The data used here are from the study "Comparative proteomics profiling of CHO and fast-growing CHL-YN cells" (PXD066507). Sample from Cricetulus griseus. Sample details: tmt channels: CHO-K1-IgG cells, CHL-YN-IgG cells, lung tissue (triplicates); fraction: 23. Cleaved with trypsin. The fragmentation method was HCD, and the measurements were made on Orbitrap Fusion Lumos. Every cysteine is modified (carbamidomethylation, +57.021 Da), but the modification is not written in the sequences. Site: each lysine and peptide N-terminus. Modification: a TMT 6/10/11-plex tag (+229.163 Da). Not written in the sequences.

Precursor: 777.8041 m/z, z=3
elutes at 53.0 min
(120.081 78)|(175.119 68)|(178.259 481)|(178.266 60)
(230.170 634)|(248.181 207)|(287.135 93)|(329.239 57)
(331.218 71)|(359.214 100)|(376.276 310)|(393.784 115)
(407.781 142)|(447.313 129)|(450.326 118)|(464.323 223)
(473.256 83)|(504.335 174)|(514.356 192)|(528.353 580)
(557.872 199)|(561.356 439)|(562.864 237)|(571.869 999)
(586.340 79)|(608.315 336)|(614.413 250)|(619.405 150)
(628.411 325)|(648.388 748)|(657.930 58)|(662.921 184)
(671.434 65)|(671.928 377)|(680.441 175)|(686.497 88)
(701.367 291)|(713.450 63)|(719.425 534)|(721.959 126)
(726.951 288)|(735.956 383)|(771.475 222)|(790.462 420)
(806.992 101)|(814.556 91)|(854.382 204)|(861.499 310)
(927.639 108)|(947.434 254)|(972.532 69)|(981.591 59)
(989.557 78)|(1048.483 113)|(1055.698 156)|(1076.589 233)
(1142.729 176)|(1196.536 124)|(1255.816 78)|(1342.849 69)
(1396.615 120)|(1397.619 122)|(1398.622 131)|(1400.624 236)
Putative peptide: VKQLQSISQAAASGGAK - 99%
Theoretical neutral mass: 2330.3890 Da
Matched intensity: 67%
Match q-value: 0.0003
Observed mass: 2330.390 Da
Interpreted peaks: whole tag = 230.170, internal SQA = 287.135, b1 = 329.239, y1 = 376.276, b3++ = 407.781, y2 = 447.313, b4++ = 464.323, y3 = 504.335, b5++ = 528.353, y4 = 561.356, b6-H2O++ = 562.864, b6++ = 571.869, y11-H2O++ = 586.340, b7-H2O++ = 619.405, b7++ = 628.411, y5 = 648.388, b8-H2O++ = 662.921, b8++ = 671.928, b2 = 686.497, y6 = 719.425, b9-H2O++ = 726.951, b9++ = 735.956, b10++ = 771.475, y7 = 790.462, b11++ = 806.992, b3 = 814.556, y8 = 861.499, b4 = 927.639, y9-NH3 = 972.532, y9 = 989.557, b5 = 1055.698, y10 = 1076.589, b6 = 1142.729, b7 = 1255.816, b8 = 1342.849
Likely co-fragmented peptide: EGGIDMDTFQGR/2 at m/z 777.88, with y1 = 175.119, b3 = 473.256, y5 = 608.315, b5 = 701.367, y7 = 854.382, b7 = 947.434, b8 = 1048.483, y11 = 1196.536